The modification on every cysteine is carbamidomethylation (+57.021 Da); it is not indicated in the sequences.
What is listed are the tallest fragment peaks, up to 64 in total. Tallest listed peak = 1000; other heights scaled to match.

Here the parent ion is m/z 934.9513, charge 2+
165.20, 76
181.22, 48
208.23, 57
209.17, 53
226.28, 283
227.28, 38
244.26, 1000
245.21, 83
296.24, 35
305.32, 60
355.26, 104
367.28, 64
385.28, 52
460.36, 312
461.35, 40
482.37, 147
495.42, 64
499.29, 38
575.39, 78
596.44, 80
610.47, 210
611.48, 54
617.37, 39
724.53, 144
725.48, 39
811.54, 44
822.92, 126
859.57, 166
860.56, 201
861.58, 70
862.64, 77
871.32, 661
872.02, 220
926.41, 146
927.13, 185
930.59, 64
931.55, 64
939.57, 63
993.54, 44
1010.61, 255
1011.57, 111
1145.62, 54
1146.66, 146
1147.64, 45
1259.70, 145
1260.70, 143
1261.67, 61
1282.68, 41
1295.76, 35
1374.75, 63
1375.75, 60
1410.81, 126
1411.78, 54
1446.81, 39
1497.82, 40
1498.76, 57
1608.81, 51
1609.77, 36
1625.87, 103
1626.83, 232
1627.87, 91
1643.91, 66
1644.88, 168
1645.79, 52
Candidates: {"KPPTAN(+0.98)NSQAPSTNSEPK": "probable, 85%", "KPPTANN(+0.98)SQAPSTNSEPK": "unlikely, 15%"}
Same sequence; the site is what is uncertain.
Chemical formula: C77H125N23O31 | Theoretical neutral mass: 1867.8912 Da | Error: -1.7 ppm | Matched intensity: 64% | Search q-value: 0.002 | Protein: Serine/threonine-protein kinase tousled-like 1 (TLK1, Q9UKI8) | Species: Homo sapiens | Measured neutral mass: 1867.888 Da | Residues whose order the peaks leave open: P3-A5, P11-T13, S15-E16, P17-K18
Explained peaks, taking the likeliest candidate: y2+ at 244.26 | y17++ at 871.32 | y4+ at 460.36 | b2+ at 226.28 | b10+ at 1010.61 | y16-NH3+ at 1626.83 | b6+ at 610.47 | y8+ at 859.57 | y12+ at 1259.70 | b7+ at 724.53 | y12+ 13C at 1260.70 | b10+ 13C at 1011.57 | y3-H2O+ at 355.26 | b16+ at 1625.87 | y16-NH3+ 13C at 1627.87 | y16+ at 1643.91 | b5+ at 495.42 | y9+ at 930.59 | b9+ at 939.57 | y13+ at 1374.75 | b3-H2O+ at 305.32 | y13+ 13C at 1375.75 | b2-H2O+ at 208.23 | y11+ at 1145.62 | b6+ 13C at 611.48 | b16-NH3+ at 1608.81 | b10-NH3+ at 993.54 | b8+ at 811.54 | y4+ 13C at 461.35 | b7+ 13C at 725.48 | b16-NH3+ 13C at 1609.77 | b13+ at 1295.76

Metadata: The sample under study is from Homo sapiens. Peptides were generated by digestion with trypsin. MS used: Orbitrap Fusion Lumos. Fragment masses are of low resolution, good to about 0.5 m/z.